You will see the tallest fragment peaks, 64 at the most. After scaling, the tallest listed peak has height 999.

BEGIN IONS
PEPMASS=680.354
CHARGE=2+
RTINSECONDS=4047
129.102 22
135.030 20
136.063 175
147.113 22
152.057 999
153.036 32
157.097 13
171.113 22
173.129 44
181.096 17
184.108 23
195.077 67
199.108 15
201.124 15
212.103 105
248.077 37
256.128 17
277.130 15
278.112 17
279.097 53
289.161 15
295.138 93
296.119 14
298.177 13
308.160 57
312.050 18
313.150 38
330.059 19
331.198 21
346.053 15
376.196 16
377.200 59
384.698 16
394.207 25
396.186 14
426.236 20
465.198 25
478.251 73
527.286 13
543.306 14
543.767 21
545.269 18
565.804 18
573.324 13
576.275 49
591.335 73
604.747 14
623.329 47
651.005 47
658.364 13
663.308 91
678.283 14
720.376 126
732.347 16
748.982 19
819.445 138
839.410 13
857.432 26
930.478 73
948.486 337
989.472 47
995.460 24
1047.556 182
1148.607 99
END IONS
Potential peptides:
- NPTVEVELTTEK, probability 0.99
Chemical formula: C58H98N14O23
Theoretical neutral mass: 1358.6929 Da
Share of listed intensity explained: 46%
Bonds covered: 10 of 11
Source protein: Enolase 1 (ENO1, P00924)
Residues: 17-28
Precursor neutral mass: 1358.693 Da
Termini: one end was not made by the enzyme
Order taken from the database: T10-E11
Peaks accounted for: y1 147.113, y3 377.200, y4 478.251, y5 591.335, y6 720.376, y7 819.445, y8 948.486, y9 1047.556, y10 1148.607, y11²⁺ 623.329, b2 212.103, b3 313.150, y1-H2O 129.102, y5-H2O 573.324, y8-H2O 930.478, y10-H2O²⁺ 565.804, b2-NH3 195.077, b3-H2O 295.138, b4-H2O 394.207, a2 184.108, internal PT-CO 171.113, internal TV-CO 173.129, internal PT-H2O 181.096, internal PT 199.108, internal TV 201.124, internal PTV 298.177

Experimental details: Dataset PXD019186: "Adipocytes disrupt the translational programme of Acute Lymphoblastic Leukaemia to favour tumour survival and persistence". In terms of species, the sample is from Homo sapiens. The study asks how bone marrow adipocytes change the signalling of acute lymphoblastic leukaemia cells. Nalm-6 cells were co-cultured with 3T3-L1 adipocytes or pre-adipocytes for 24 or 72 h, then profiled by label-free phosphoproteomics. There were two biological replicates per condition, each injected twice. Recorded for this sample: strain: Nalm-6; material: leukaemia cells isolated from co-culture; health: acute lymphoblastic leukaemia; medium: RPMI 1640 with 10% FBS; extract: phosphopeptides (TiO2 enrichment). Enzyme used for proteolysis: trypsin. MS/MS acquired on Q Exactive.